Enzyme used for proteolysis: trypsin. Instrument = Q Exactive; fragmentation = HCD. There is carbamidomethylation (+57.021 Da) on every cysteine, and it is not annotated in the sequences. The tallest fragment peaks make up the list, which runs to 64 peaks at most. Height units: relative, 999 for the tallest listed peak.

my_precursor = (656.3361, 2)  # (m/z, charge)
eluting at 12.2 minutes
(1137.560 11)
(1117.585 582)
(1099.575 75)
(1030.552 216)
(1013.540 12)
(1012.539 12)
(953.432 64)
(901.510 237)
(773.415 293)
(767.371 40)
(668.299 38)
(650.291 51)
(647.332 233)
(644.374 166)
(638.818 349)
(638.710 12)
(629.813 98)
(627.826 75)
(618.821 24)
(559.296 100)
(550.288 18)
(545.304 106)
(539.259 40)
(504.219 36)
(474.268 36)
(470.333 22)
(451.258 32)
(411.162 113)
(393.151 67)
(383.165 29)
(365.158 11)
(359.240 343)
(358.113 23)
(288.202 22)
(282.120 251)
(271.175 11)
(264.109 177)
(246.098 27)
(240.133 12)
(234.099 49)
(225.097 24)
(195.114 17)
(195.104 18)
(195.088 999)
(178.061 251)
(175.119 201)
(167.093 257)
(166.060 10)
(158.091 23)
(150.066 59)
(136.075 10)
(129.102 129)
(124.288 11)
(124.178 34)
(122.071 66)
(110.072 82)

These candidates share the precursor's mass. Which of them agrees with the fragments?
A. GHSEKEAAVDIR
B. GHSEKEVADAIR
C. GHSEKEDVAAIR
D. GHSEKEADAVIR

Option B, GHSEKEVADAIR.

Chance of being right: 99%
Identified fragments: 195.088 (b2) | 1117.585 (y10) | 359.240 (y3) | 773.415 (y7) | 167.093 (a2) | 282.120 (b3) | 901.510 (y8) | 647.332 (prec-H2O²⁺) | 1030.552 (y9) | 175.119 (y1) | 264.109 (b3-H2O) | 644.374 (y6) | 411.162 (b4) | 545.304 (y5) | 559.296 (y10²⁺) | 110.072 (H immonium) | 1099.575 (y10-H2O) | 627.826 (y11²⁺) | 393.151 (b4-H2O) | 953.432 (b9) | 650.291 (b6-H2O) | 539.259 (b5) | 767.371 (b7) | 668.299 (b6) | 474.268 (y4) | 451.258 (y8²⁺) | 383.165 (a4) | 618.821 (y11-H2O²⁺) | 225.097 (int. HS) | 158.091 (y1-NH3) | 288.202 (y2) | 550.288 (y10-H2O²⁺) | 1013.540 (y9-H2O M+1) | 1012.539 (y9-H2O) | 1137.560 (b11) | 271.175 (y2-NH3)